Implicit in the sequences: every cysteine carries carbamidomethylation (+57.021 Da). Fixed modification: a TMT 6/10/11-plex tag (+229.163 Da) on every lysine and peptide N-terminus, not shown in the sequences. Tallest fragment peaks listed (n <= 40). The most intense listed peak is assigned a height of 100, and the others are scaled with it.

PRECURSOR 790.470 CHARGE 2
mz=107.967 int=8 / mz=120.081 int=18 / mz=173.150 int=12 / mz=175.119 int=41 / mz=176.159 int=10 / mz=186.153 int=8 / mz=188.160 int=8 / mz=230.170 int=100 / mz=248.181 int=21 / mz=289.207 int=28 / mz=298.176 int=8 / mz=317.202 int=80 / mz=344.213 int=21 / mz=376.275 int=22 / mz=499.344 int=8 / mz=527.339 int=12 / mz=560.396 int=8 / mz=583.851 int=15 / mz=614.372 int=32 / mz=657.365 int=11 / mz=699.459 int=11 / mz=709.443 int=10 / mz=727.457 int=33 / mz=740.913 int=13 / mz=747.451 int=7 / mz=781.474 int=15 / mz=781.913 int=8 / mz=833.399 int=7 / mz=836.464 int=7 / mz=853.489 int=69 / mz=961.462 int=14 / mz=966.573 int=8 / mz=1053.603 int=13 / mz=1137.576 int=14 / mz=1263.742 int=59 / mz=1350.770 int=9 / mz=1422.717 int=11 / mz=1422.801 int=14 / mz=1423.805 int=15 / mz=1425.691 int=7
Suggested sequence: SPISIPVGPGTLGR
Reliability: near certain
Lower-ranked matches: -
Chemical formula: C68[13C]4H123N18[15N]O20; Calculated mass: 1578.9296 Da; Bond coverage: 7 of 13; From protein: ATP synthase subunit beta (ATPase, A0AAF0Z413); Precursor neutral mass: 1578.925 Da; Order not fixed by the main ion series: P6-V7, G8-G13
Annotated peaks:
mz=107.967 int=8 ? / mz=120.081 int=18 ? / mz=173.150 int=12 ? / mz=175.119 int=41 y1 / mz=176.159 int=10 ? / mz=186.153 int=8 ? / mz=188.160 int=8 ? / mz=230.170 int=100 cleaved tag / mz=248.181 int=21 ? / mz=289.207 int=28 a1 / mz=298.176 int=8 internal PIS / mz=317.202 int=80 b1 / mz=344.213 int=21 ? / mz=376.275 int=22 ? / mz=499.344 int=8 a3 / mz=527.339 int=12 b3 / mz=560.396 int=8 ? / mz=583.851 int=15 y12++ / mz=614.372 int=32 b4 / mz=657.365 int=11 y7 / mz=699.459 int=11 a5 / mz=709.443 int=10 b5-H2O / mz=727.457 int=33 b5 / mz=740.913 int=13 ? / mz=747.451 int=7 ? / mz=781.474 int=15 prec-H2O++ / mz=781.913 int=8 ? / mz=833.399 int=7 ? / mz=836.464 int=7 y9-NH3 / mz=853.489 int=69 y9 / mz=961.462 int=14 ? / mz=966.573 int=8 y10 / mz=1053.603 int=13 y11 / mz=1137.576 int=14 ? / mz=1263.742 int=59 y13 / mz=1350.770 int=9 ? / mz=1422.717 int=11 ? / mz=1422.801 int=14 ? / mz=1423.805 int=15 ? / mz=1425.691 int=7 ?

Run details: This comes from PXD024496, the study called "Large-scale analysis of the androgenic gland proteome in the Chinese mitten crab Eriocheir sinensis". Sample origin: Eriocheir sinensis. Proteins were digested with trypsin. MS instrument: Q Exactive HF | fragmentation: HCD.